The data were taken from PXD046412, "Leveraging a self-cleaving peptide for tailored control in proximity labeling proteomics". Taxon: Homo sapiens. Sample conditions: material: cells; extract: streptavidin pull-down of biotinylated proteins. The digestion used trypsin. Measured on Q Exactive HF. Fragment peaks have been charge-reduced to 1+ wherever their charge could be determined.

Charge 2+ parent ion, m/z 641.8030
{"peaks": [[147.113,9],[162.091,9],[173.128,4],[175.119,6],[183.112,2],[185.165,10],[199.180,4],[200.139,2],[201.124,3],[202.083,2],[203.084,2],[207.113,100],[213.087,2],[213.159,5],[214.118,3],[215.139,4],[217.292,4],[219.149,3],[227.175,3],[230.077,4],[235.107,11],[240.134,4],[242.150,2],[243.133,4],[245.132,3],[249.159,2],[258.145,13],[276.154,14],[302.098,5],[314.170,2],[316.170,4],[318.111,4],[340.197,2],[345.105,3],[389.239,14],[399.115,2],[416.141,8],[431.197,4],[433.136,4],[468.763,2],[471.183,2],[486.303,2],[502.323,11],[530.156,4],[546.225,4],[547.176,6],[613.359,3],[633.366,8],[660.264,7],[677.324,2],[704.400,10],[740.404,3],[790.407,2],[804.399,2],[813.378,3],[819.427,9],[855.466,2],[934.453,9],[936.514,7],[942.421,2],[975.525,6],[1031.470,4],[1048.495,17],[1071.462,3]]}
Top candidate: SFNDDAMLIEK [0.99]
Modifications: none | Elemental formula: C55H87N13O20S | Calculated mass: 1281.5911 Da | Mass error: +0.3 ppm | Share of listed intensity explained: 69% | Bonds covered: 9 of 10 | From protein: Methylcrotonoyl-CoA carboxylase subunit alpha, mitochondrial (MCCC1, Q96RQ3) | Position in protein: 238-248 | Neutral mass: 1281.591 Da | Stretches of unproven order: S1-F2
Matched peaks:
- y1, 147.113
- y2, 276.154
- y3, 389.239
- y4, 502.323
- y5, 633.366
- y6, 704.400
- y7, 819.427
- y8, 934.453
- y9, 1048.495
- b2, 235.107
- y2-H2O, 258.145
- y9-NH3, 1031.470
- a2, 207.113
- int(LI-CO), 199.180
- int(ND-CO), 202.083
- int(AM), 203.084
- int(IE-CO), 215.139
- int(LI), 227.175
- int(ND), 230.077
- int(IE), 243.133
- int(ML), 245.132
- int(DDA), 302.098
- int(AML), 316.170
- int(DAM), 318.111
- int(NDD), 345.105
- int(NDDA), 416.141
- int(DAML), 431.197
- int(DDAM), 433.136